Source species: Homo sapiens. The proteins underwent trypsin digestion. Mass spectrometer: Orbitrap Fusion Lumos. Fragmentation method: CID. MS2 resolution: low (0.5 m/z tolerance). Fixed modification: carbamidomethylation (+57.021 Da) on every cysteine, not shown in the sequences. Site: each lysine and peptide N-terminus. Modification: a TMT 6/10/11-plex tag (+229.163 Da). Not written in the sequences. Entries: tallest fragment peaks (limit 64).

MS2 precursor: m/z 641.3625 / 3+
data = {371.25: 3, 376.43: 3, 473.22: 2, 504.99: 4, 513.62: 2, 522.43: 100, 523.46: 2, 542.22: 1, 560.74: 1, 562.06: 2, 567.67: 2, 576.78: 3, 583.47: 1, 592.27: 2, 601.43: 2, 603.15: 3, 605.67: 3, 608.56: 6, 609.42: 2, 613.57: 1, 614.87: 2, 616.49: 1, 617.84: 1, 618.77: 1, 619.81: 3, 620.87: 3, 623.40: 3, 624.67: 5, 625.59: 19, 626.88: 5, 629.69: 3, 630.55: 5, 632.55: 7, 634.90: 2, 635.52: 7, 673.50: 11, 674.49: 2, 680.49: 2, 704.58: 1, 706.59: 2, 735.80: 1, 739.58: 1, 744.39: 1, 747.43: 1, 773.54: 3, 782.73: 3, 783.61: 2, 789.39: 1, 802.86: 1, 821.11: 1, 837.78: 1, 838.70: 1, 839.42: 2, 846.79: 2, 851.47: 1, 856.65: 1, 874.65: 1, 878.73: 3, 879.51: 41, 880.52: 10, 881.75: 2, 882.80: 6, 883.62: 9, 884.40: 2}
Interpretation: QASFTDVRDPSLK
Reliability: 99%
Mods: only the fixed ones | Molecular formula: C79[13C]8H142N20[15N]2O26 | Calculated mass: 1921.0675 Da | Protein: Intermembrane lipid transfer protein VPS13A (VPS13A, Q96RL7) | Protein positions: 1414-1426 | Order taken from the database: Q1-F4, T5-D6, V7-D9, P10-L12
Fragment ions: 376.43 y1, 673.50 y4, 522.43 y7^2, 630.55 y9^2, 879.51 b6, 625.59 b9^2, 674.49 y4 isotope, 880.52 b6 isotope